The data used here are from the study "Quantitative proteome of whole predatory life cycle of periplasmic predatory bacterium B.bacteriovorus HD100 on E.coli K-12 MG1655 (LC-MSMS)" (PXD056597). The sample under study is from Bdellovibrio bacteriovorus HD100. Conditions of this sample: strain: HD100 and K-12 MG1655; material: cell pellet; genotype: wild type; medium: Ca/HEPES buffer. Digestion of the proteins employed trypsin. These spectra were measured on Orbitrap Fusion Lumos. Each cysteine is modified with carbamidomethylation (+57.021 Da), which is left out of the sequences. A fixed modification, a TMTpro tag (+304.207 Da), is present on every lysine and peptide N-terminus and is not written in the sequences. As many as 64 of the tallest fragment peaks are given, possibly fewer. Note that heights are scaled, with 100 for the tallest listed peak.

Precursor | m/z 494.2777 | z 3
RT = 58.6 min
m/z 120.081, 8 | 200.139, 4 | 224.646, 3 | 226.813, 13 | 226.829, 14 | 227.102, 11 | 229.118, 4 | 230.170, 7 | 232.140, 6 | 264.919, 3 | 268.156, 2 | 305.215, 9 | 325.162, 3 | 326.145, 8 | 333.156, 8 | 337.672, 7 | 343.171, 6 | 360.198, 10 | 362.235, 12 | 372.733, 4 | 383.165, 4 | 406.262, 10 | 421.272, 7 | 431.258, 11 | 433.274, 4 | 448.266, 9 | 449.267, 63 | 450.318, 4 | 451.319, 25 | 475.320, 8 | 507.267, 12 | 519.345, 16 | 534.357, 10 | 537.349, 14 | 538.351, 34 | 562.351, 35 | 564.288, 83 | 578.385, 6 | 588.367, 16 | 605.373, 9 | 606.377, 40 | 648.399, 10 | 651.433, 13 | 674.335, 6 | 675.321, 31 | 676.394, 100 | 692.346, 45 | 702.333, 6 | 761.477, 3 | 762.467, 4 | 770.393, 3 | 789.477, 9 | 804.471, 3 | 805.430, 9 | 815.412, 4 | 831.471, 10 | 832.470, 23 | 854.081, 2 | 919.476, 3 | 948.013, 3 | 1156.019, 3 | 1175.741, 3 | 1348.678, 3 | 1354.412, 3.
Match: GSLNIQGFQGR, 99%
Modified residues: only the fixed ones | Mass error: -0.4 ppm | Share of listed intensity explained: 57% | Bond coverage: 9 of 10 | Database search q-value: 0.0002 | Protein: DUF4097 domain-containing protein (Bd2093, Q6MLC0) | Residues: 231-241 | Taxon: Bdellovibrio bacteriovorus | Observed mass: 1479.811 Da
Peak assignments:
- immonium F, 120.08
- y2, 232.14
- cleaved tag, 305.22
- int QGF, 333.16
- y3-NH3, 343.17
- y3, 360.20
- b1, 362.24
- a2, 421.27
- b2-H2O, 431.26
- b2, 449.27
- y4, 507.27
- a3, 534.36
- b3, 562.35
- y5, 564.29
- a4, 648.40
- y6-NH3, 675.32
- b4, 676.39
- y6, 692.35
- a5, 761.48
- b5, 789.48
- y7, 805.43
- y8, 919.48